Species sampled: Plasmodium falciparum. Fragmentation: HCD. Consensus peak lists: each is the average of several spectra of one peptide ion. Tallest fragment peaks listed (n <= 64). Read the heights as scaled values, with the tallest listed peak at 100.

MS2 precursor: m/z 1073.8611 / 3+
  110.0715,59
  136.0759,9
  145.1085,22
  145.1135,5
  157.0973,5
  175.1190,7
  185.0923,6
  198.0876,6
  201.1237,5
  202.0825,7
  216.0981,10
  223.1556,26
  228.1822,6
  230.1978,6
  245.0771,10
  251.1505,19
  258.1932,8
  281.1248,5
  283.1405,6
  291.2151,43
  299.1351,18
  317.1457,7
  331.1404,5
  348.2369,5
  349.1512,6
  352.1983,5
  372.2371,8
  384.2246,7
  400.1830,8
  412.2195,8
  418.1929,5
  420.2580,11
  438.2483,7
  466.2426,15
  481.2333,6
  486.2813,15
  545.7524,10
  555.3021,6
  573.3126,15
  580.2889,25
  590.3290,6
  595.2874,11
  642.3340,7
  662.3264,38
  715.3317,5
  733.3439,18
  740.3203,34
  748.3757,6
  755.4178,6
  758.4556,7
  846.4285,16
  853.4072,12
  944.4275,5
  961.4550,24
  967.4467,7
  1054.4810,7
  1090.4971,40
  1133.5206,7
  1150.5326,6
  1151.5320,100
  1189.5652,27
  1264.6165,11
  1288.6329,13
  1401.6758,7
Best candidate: (itraq4)-INNSC(cam)IDEVVTTNTIHIPSNIC(cam)C(cam)EK(itraq4) [99%]
Chemical formula: C128[13C]6H223N37[15N]2O46S3
Cleavages seen: 20 of 24
Residues the ladder does not order: T11-I15
Explained peaks: y8 (1151.5320); imm(H) (110.0715); y1 (291.2151); b8 (1090.4971); y4 (740.3203); b9 (1189.5652); internal IH-CO (223.1556); y3 (580.2889); b7 (961.4550); tag ion (145.1085); internal IH (251.1505); internal PSN (299.1351); b5 (733.3439); b6 (846.4285); internal NTIH (466.2426); b4 (573.3126); b3 (486.2813); b10 (1288.6329); y5 (853.4072); y9 (1264.6165); y2 (420.2580); internal DE (245.0771); internal TN (216.0981); b1 (258.1932); b2 (372.2371); internal IPSN (412.2195); y7 (1054.4810); internal TTN (317.1457); y6 (967.4467); internal NS (202.0825); y8-H2O (1133.5206); y10 (1401.6758); internal TN-H2O (198.0876); a1 (230.1978); internal PS (185.0923); b4-H2O (555.3021); b7-NH3 (944.4275); b5-H2O (715.3317); internal TIH (352.1983); internal VT (201.1237); internal TTNT (418.1929); internal PSN-H2O (281.1248); internal PS-CO (157.0973)